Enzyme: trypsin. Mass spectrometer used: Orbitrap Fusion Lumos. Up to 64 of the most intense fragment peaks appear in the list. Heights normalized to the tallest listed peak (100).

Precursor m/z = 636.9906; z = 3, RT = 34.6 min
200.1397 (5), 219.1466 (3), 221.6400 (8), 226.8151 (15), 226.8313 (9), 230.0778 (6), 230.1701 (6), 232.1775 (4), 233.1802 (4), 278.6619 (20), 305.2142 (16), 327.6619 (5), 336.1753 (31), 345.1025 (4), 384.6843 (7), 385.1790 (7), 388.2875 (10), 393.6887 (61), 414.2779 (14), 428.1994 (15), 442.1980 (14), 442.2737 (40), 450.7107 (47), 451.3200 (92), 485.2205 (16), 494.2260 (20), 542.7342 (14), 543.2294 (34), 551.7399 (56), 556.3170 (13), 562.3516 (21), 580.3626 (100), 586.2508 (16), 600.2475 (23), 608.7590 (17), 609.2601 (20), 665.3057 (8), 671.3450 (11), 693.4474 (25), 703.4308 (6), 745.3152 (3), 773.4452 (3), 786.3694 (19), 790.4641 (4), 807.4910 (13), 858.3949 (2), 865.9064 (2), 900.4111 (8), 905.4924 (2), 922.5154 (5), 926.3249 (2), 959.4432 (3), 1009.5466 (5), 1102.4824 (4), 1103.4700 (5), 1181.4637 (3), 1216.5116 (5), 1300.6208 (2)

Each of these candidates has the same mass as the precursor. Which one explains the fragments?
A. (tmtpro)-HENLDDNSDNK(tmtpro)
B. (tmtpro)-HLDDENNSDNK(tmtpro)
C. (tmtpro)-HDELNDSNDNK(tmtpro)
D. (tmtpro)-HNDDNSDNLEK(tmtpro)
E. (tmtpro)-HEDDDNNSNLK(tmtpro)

D; (tmtpro)-HNDDNSDNLEK(tmtpro).

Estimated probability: 99%
Peak assignments:
b1^2+ 221.64
int(ND) 230.08
b2^2+ 278.66
tag ion 305.21
b3-NH3^2+ 327.66
b3^2+ 336.18
int(NDD) 345.10
b4-H2O^2+ 384.68
b4-NH3^2+ 385.18
b4^2+ 393.69
a1 414.28
b5-NH3^2+ 442.20
b1 442.27
b5^2+ 450.71
y1 451.32
b6-H2O^2+ 485.22
b6^2+ 494.23
b7-H2O^2+ 542.73
b7-NH3^2+ 543.23
b7^2+ 551.74
b2 556.32
y2-H2O 562.35
y2 580.36
b8-NH3^2+ 600.25
b8^2+ 608.76
b8^2+ isotope 609.26
b9^2+ 665.31
b3 671.35
y3 693.45
b4 786.37
y4-NH3 790.46
y4 807.49
b5 900.41
y5-NH3 905.49
y5 922.52
y6 1009.55
b7 1102.48
b8 1216.51